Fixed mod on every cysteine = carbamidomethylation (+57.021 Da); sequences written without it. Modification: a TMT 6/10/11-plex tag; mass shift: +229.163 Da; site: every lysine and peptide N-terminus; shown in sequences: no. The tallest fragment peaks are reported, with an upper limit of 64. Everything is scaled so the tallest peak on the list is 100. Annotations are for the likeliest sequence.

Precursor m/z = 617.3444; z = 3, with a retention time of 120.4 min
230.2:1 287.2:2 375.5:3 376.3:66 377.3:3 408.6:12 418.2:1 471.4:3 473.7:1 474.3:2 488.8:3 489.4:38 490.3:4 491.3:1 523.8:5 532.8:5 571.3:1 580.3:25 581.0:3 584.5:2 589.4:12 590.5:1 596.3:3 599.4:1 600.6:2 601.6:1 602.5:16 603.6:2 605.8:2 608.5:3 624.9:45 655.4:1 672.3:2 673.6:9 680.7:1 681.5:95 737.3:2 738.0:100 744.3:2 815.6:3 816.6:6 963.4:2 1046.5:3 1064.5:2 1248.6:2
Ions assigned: {"376.3": "y1 +K", "489.4": "y2 +L", "602.5": "y3 +L", "673.6": "y4 +A", "963.4": "b7", "1064.5": "b8 +T", "532.8": "b8^2+", "589.4": "b9^2+ +L", "1248.6": "b10 +A", "624.9": "b10^2+", "681.5": "b11^2+ +L", "738.0": "b12^2+ +L", "471.4": "y2-H2O", "408.6": "b6-H2O^2+", "1046.5": "b8-H2O", "523.8": "b8-H2O^2+", "580.3": "b9-H2O^2+", "377.3": "y1 isotope", "490.3": "y2 isotope", "603.6": "y3 isotope"}
Candidate peptides:
* ESSGDEETLALLK: 99%
Cleavages seen: 6 of 12; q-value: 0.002; Protein's organism: Homo sapiens; Precursor neutral mass: 1849.011 Da

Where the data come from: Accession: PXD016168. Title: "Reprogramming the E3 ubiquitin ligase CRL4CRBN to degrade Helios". Species: Homo sapiens. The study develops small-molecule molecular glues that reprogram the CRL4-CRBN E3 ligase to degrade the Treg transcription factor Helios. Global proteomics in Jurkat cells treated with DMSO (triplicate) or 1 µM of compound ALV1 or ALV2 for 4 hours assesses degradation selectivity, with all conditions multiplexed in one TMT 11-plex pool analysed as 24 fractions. Conditions of this sample: run type: fraction series; strain: Jurkat; material: cells; health: T-cell acute lymphoblastic leukemia cell line; time: 4 hours; tmt channels: vehicle (DMSO) x3, ALV1 1 µM, ALV2 1 µM; fraction: 12. The protease here was trypsin. MS/MS on Orbitrap Fusion Lumos, fragmentation by CID. Expect fragment mass errors of up to 0.5 m/z.